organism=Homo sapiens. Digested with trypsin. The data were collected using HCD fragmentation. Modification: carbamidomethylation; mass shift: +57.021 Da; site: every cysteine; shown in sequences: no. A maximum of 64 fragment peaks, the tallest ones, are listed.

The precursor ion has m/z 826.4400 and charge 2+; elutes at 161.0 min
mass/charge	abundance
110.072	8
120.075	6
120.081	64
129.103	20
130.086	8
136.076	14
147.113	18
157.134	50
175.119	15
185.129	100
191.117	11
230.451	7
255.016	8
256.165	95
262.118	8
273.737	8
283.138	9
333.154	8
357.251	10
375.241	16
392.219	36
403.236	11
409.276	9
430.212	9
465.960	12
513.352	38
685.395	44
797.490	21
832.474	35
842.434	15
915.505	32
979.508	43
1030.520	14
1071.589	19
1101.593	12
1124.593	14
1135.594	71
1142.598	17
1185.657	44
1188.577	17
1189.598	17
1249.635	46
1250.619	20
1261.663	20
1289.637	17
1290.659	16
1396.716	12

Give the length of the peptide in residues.
A total of 15 residues.

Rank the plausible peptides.
ALAFNGVM[Oxidation]FGDRPLK
Chance of being right: 99%

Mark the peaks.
[(120.081, "immonium F"), (129.103, "y1-H2O+"), (130.086, "y1-NH3+"), (147.113, "y1+"), (157.134, "a2+"), (185.129, "b2+"), (256.165, "b3+"), (262.118, "internal-FN"), (333.154, "internal-AFN"), (357.251, "y3+"), (375.241, "a4+"), (403.236, "b4+"), (513.352, "y4+"), (685.395, "y6+"), (832.474, "y7+"), (915.505, "y8-CH4SO+"), (979.508, "y8+"), (1135.594, "y10+"), (1249.635, "y11+"), (1396.716, "y12+")]